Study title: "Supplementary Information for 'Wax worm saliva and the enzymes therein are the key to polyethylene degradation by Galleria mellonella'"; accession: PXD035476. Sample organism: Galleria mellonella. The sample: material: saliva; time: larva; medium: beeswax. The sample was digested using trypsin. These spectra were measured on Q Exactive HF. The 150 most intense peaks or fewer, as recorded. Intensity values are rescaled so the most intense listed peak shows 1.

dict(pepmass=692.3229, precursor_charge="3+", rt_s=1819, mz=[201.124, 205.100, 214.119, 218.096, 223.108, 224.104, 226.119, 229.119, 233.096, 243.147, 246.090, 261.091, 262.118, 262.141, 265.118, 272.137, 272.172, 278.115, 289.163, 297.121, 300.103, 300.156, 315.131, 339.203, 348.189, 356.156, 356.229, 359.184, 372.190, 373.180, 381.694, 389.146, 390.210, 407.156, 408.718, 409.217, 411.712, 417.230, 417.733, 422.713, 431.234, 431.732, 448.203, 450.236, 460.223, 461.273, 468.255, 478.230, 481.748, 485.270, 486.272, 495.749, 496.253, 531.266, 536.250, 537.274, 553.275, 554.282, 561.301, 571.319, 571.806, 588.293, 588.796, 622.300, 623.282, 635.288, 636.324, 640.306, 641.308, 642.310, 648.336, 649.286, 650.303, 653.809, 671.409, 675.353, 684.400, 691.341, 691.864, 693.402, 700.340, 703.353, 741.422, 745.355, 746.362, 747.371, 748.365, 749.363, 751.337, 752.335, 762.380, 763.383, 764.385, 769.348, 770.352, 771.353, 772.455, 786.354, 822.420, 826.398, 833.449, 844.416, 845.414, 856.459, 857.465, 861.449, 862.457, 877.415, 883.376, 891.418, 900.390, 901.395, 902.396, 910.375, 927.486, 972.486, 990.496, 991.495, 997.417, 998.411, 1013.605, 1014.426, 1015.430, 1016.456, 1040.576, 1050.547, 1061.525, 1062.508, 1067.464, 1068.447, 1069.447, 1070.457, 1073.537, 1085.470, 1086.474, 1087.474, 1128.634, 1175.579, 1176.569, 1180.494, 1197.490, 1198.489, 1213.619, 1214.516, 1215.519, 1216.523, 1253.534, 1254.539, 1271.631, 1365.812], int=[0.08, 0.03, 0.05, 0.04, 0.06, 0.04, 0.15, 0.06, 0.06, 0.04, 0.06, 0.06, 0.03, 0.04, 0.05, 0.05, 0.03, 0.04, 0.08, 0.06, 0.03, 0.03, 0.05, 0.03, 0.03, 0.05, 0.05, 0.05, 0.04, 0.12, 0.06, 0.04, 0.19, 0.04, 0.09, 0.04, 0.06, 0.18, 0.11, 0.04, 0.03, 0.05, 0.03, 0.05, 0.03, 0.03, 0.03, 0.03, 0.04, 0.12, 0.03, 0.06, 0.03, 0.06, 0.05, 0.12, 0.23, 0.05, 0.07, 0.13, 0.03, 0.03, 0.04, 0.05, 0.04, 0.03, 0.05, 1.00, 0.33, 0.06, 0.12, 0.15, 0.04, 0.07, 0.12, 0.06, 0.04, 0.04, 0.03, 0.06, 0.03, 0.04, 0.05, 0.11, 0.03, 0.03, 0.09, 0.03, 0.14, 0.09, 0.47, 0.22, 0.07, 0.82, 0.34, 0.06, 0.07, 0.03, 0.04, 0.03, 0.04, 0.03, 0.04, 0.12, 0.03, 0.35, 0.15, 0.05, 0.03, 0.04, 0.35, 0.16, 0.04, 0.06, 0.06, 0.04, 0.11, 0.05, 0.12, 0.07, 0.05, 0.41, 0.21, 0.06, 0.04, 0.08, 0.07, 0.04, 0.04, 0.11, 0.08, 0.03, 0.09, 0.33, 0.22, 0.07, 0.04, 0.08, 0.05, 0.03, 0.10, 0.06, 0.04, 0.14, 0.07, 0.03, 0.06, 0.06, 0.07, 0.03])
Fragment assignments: int VE-CO (201.124) | int NV (214.119) | int NM-CO (218.096) | int VE (229.119) | int ME-CO (233.096) | int NM (246.090) | int ME (261.091) | int YT (265.118) | y2-NH3 (272.137) | int YN (278.115) | y2 (289.163) | int EAN-H2O (297.121) | int VEA (300.156) | int EAN (315.131) | b3-NH3 (339.203) | b3 (356.229) | y3-NH3 (373.180) | b6 2+ (381.694) | int EYN-H2O (389.146) | y3 (390.210) | int EYN (407.156) | b7-NH3 2+ (422.713) | int GKEY (478.230) | b4 (485.270) | b4 iso1 (486.272) | b8 2+ (495.749) | b8 2+ iso1 (496.253) | b9 2+ (531.266) | y4-NH3 (536.250) | y4 (553.275) | y4 iso1 (554.282) | b10 2+ (588.293) | b10 2+ iso1 (588.796) | y5-H2O (622.300) | y5-NH3 (623.282) | y5 (640.306) | y5 iso1 (641.308) | y5 iso2 (642.310) | b5 (648.336) | b11 2+ (653.809) | b6-NH3 (745.355) | b6-NH3 iso1 (746.362) | y6-H2O (751.337) | y6-H2O iso1 (752.335) | b6 (762.380) | b6 iso1 (763.383) | b6 iso2 (764.385) | y6 (769.348) | y6 iso1 (770.352) | y6 iso2 (771.353) | a7 (833.449) | b7-NH3 (844.416) | b7 (861.449) | b7 iso1 (862.457) | y7 (900.390) | y7 iso1 (901.395) | y7 iso2 (902.396) | b8-H2O (972.486) | b8 (990.496) | b8 iso1 (991.495) | y8 (1014.426) | y8 iso1 (1015.430) | b9 (1061.525) | y9-H2O (1067.464) | y9-NH3 (1068.447) | y9-NH3 iso1 (1069.447) | y9-NH3 iso2 (1070.457) | y9 (1085.470) | y9 iso1 (1086.474) | y9 iso2 (1087.474) | b10 (1175.579) | y10-NH3 (1197.490) | y10-NH3 iso1 (1198.489) | y10 (1214.516) | y10 iso1 (1215.519) | y10 iso2 (1216.523)
Match: [Carbamidomethyl]-IGKEYNVEANMESYTNR
Conf.: possible, 40%
Other possibilities: IGK[Carbamidomethyl]EYNVEANMESYTNR (unlikely, 30%)